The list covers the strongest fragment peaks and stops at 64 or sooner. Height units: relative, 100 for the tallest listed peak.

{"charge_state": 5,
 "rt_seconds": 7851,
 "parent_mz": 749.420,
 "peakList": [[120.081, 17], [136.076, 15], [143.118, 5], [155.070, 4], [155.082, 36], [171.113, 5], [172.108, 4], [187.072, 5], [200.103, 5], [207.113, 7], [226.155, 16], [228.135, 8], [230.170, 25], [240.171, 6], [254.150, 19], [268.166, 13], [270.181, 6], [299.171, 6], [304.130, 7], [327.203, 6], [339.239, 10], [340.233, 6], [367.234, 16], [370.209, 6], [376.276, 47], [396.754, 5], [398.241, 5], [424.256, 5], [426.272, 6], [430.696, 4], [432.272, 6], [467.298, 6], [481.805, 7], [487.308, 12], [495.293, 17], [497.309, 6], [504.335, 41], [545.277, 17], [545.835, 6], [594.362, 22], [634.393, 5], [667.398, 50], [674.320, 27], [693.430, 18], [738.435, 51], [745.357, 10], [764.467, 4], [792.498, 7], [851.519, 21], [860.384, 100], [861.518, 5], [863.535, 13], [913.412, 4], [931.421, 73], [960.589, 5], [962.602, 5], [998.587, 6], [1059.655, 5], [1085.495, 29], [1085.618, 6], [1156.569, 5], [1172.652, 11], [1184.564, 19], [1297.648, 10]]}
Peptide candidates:
  [+229.1629]-EGEEADAPGVIPGIVGAVVVAVAGAISSFIAYQK[+229.1629]	90%
Modifications: a TMT 6/10/11-plex tag on the N-terminus and a TMT 6/10/11-plex tag on K34
Formula: C165[13C]8H278N38[15N]2O51
Calculated monoisotopic mass: 3742.0599 Da
Intensity explained: 78%
Cleavages seen: 16 of 33
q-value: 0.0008
Protein's organism: Homo sapiens
Measured neutral mass: 3742.064 Da
Residues the ladder does not order: E1-E3, P8-G9, P12-I26
Ion assignments: imm. F (120.081) | imm. Y (136.076) | internal GI-CO (143.118) | internal PG (155.082) | internal GI (171.113) | internal GE (187.072) | internal AGA (200.103) | internal VGA (228.135) | cleaved tag (230.170) | internal PGV (254.150) | internal IPG (268.166) | internal GVI (270.181) | internal AVAG (299.171) | internal GIVG (327.203) | internal PGVI (367.234) | y1+ (376.276) | internal PGIVG (424.256) | y2-NH3+ (487.308) | internal PGIVGA (495.293) | y2+ (504.335) | b3+ (545.277) | y3+ (667.398) | b4+ (674.320) | y4+ (738.435) | b5+ (745.357) | y5+ (851.519) | b6+ (860.384) | b7-H2O+ (913.412) | b7+ (931.421) | y6+ (998.587) | b9+ (1085.495) | y7+ (1085.618) | a10+ (1156.569) | y8+ (1172.652) | b10+ (1184.564) | b11+ (1297.648)

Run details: The sample is from Homo sapiens. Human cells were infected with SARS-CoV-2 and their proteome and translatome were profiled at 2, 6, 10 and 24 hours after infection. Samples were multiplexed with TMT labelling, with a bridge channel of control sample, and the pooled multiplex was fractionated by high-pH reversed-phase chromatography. Recorded for this sample: run type: fraction series; material: cells; fraction: 8. The digestion used trypsin. The spectra come from Q Exactive HF, and fragmentation was by HCD.